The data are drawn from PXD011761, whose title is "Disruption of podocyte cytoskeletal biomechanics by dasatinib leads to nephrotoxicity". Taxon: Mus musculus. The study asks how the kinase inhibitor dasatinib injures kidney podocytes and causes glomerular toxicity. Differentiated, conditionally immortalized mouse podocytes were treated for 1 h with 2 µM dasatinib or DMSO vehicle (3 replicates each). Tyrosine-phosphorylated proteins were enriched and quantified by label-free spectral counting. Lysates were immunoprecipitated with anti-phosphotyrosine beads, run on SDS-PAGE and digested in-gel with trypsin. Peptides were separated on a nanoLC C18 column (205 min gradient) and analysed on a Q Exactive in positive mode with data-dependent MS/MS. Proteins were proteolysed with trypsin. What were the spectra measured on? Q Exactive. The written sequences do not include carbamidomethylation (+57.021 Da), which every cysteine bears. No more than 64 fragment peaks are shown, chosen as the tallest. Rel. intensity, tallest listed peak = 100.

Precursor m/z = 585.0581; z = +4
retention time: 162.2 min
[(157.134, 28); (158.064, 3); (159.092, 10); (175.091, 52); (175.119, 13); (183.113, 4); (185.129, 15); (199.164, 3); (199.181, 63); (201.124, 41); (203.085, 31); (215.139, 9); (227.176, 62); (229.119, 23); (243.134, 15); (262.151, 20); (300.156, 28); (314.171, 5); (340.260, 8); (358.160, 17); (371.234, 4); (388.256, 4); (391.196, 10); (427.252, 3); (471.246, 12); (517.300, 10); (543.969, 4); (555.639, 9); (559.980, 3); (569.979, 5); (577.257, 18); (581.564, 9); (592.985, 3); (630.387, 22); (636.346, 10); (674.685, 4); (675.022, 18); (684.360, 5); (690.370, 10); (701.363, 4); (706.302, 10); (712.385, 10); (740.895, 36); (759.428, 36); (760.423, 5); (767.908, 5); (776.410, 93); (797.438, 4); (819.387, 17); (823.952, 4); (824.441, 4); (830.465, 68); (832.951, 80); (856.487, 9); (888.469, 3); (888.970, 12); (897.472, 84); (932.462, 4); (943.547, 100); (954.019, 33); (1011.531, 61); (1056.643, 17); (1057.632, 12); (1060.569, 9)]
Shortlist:
  MALDIEIATYRKLLEGEESR (99%)
Error: -0.6 ppm | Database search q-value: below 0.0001 | Measured neutral mass: 2336.203 Da
Peak identities: 175.119 [y1]; 262.151 [y2]; 391.196 [y3]; 577.257 [y5]; 706.302 [y6]; 819.387 [y7]; 932.462 [y8]; 1060.569 [y9]; 690.370 [y11^2]; 740.895 [y12^2]; 776.410 [y13^2]; 832.951 [y14^2]; 555.639 [y14^3]; 897.472 [y15^2]; 954.019 [y16^2]; 636.346 [y16^3]; 1011.531 [y17^2]; 674.685 [y17^3]; 712.385 [y18^3]; 203.085 [b2]; 767.908 [y13-NH3^2]; 823.952 [y14-H2O^2]; 824.441 [y14-NH3^2]; 888.469 [y15-H2O^2]; 888.970 [y15-NH3^2]; 175.091 [a2]; 157.134 [internal AL-CO]; 185.129 [internal AL]; 201.124 [internal LD-CO]; 215.139 [internal IE-CO]; 229.119 [internal LD]; 243.134 [internal IE]; 300.156 [internal ALD]; 314.171 [internal EIA]; 358.160 [internal DIE]; 471.246 [internal LDIE]
Looks chimeric with: ILLAELEQLK (2+, m/z 585.36): 227.176 [b2]; 340.260 [b3]; 388.256 [y3]; 517.300 [y4]; 630.387 [y5]; 759.428 [y6]; 830.465 [y7]; 943.547 [y8]